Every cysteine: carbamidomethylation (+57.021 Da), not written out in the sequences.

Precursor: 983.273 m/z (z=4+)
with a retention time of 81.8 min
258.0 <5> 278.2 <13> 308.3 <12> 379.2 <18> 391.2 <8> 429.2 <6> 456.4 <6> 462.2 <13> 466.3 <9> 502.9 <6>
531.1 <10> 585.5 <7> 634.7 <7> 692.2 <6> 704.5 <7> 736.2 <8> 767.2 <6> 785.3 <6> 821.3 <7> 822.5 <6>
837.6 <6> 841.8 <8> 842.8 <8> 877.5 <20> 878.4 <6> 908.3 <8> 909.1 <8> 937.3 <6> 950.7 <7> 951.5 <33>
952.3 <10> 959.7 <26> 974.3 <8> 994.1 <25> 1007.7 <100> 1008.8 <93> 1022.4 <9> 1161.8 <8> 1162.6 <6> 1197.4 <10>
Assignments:
278.2,y(2)
391.2,y(3)
462.2,y(4)
692.2,y(6)
821.3,y(7)
908.3,y(8)
736.2,b(13)^2
785.3,b(14)^2
877.5,b(16)^2
951.5,b(17)^2
1007.7,b(18)^2
704.5,b(19)^3
Plausible peptides:
1. MRELGMLTRPLGDVIAFLPPLASTAEELSEMVAIMK, fairly high
Modified residues: none
Molecular formula: C174H293N43O51S4
Monoisotopic mass: 3929.0538 Da
Matched intensity: 40%
Cleavages seen: 12 of 35
Protein: L-Lysine--8-amino-7-oxononanoate transaminase (bioK, P53555)
Protein positions: 402-437
Precursor neutral mass: 3929.063 Da

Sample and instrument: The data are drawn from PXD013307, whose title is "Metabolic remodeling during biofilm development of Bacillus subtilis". The sample material stems from Bacillus subtilis subsp. subtilis NCIB 3610 = ATCC 6051 = DSM 10. The digestion used trypsin. Spectra were acquired by HCD fragmentation. MS2 resolution: low (0.5 m/z tolerance).